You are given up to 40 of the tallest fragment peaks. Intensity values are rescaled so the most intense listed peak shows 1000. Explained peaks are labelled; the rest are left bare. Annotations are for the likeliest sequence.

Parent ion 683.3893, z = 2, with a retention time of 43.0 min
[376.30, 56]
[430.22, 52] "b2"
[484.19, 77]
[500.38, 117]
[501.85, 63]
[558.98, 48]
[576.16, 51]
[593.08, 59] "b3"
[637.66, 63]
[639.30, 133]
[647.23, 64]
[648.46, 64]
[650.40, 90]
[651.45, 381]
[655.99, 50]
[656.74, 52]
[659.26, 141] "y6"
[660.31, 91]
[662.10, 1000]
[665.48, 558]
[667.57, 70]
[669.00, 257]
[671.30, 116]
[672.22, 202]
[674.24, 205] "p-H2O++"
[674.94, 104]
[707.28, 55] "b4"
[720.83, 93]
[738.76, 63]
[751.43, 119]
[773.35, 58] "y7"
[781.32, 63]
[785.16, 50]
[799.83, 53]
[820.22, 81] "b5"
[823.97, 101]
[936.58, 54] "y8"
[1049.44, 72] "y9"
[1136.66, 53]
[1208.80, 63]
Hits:
* (tmt)-SLYNLGGSK(ac)R (90%)
Elemental formula: C57[13C]4H101N16[15N]O18 | Calculated monoisotopic mass: 1364.7615 Da | Backbone bonds with an ion: 5 of 9 | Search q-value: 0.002 | Source protein: Keratin, type II cytoskeletal 5 (KRT5, P13647) | Protein positions: 64-73

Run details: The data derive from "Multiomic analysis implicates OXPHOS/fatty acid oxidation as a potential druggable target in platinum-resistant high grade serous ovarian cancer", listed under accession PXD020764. Sampled organism(s): Homo sapiens. The sample: material: cells; health: high grade serous ovarian cancer; extract: acetyl-lysine peptide enrichment (acetylome); multiplexed conditions: cell line pairs (platinum-sensitive and resistant), carboplatin 8 h, 24 h or vehicle, plus bridge channel. Enzyme: trypsin. Peptides were fragmented with CID and the spectra were recorded on Orbitrap Fusion. Fragment masses are of low resolution, good to about 0.5 m/z.